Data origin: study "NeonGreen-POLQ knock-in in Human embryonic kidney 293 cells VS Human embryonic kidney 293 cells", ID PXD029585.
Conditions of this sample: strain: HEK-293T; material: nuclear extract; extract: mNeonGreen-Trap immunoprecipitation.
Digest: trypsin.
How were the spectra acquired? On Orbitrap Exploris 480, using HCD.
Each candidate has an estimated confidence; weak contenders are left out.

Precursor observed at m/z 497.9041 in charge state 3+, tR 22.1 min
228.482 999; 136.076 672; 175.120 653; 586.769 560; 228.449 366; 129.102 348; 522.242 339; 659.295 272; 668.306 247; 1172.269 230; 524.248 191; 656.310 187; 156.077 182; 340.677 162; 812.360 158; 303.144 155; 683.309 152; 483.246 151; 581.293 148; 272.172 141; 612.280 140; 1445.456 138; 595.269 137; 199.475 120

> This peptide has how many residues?
11 residues long.

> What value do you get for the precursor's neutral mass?
1490.690 Da [(m/z − 1.00728) × 3].

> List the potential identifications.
{"YREYAERGYER": "99%"}

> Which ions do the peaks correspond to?
136.076	immonium Y
175.120	y1+
303.144	b2-NH3+
340.677	y5++
522.242	y8++
524.248	y4+
586.769	y9++
612.280	b4+
656.310	y10-NH3++
659.295	b10++
683.309	b5+
812.360	b6+

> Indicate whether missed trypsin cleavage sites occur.
2 found, after R2 and R7.

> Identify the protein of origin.
Pre-mRNA 3'-end-processing factor FIP1 (FIP1L1, Q6UN15), residues 507 to 517.

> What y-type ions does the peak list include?
y1, y4, y5, y8 and y9.